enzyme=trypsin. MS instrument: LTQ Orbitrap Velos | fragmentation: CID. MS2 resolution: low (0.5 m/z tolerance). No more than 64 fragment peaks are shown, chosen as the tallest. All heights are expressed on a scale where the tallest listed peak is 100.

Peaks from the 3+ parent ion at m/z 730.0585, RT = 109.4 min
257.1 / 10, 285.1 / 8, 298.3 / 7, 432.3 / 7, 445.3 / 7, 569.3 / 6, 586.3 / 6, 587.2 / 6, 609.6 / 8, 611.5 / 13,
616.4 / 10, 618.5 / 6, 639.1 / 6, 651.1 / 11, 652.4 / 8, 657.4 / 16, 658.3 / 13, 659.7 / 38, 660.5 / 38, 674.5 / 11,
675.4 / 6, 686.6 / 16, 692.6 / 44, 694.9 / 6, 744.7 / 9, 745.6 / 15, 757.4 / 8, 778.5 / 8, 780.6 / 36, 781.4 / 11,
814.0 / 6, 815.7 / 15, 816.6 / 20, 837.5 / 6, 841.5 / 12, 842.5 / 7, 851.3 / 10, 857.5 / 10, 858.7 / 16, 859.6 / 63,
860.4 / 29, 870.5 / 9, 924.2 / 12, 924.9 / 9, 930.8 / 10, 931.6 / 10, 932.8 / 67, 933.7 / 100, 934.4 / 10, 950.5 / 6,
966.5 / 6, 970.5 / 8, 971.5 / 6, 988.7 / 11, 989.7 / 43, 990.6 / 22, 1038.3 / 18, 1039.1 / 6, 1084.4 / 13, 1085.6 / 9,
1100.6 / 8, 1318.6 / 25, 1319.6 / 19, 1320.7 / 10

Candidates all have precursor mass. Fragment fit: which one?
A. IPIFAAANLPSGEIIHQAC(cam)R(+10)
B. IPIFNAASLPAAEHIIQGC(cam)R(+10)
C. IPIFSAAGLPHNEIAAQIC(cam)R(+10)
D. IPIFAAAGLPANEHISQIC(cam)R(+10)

C
Matched b and y ions: 5 for A, 5 for B, 19 for C and 5 for D.

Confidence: 99%
Peak assignments:
569.3 → y4-17
586.3 → y4
611.5 → y10^2
657.4 → y5
659.7 → y11^2
674.5 → b13^2
692.6 → y19^3
744.7 → y13^2
757.4 → b8
780.6 → y14^2
841.5 → y7
842.5 → y7 M+1
859.6 → y16^2
870.5 → b9
924.2 → y17-18^2
932.8 → y17^2
970.5 → y8
971.5 → y8 M+1
989.7 → y18^2
1038.3 → y19^2
1084.4 → y9
1085.6 → y9 M+1
1318.6 → y11
1319.6 → y11 M+1